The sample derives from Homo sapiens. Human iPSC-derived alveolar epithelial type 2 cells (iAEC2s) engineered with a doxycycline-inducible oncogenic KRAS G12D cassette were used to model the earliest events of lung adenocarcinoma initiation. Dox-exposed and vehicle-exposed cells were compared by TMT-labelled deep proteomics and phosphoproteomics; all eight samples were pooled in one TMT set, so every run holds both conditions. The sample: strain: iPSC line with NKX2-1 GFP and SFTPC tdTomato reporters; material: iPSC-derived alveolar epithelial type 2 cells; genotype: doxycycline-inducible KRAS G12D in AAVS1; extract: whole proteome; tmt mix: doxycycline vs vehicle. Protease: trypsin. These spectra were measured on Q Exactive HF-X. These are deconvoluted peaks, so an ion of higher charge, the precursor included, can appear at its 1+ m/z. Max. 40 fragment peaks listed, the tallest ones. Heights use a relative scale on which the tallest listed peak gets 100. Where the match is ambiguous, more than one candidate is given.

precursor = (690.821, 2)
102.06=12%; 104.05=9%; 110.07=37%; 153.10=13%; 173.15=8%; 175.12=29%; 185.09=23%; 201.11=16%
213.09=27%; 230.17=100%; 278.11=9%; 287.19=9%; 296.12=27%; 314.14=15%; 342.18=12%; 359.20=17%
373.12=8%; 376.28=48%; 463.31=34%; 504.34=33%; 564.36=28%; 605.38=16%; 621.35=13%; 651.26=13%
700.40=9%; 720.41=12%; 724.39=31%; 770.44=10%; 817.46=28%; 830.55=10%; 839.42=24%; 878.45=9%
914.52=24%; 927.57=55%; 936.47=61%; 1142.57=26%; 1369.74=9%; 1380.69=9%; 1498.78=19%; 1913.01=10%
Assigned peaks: a1 = 102.06, immonium M = 104.05, tag ion = 230.17, b3-H2O = 296.12, b3 = 314.14, PDC(+57.02) internal = 373.12, y1 = 376.28, y2 = 463.31, y3 = 564.36, y4 = 724.39, y5 = 839.42, y6 = 936.47
Best hit: (+42.01)-SSPMPDC(+57.02)TSK(+229.16) (prob. 99%)
Calculated monoisotopic mass: 1379.6264 Da
Intensity explained: 44%
Cleavages seen: 7 of 9
Taxon: Homo sapiens
Measured neutral mass: 1379.627 Da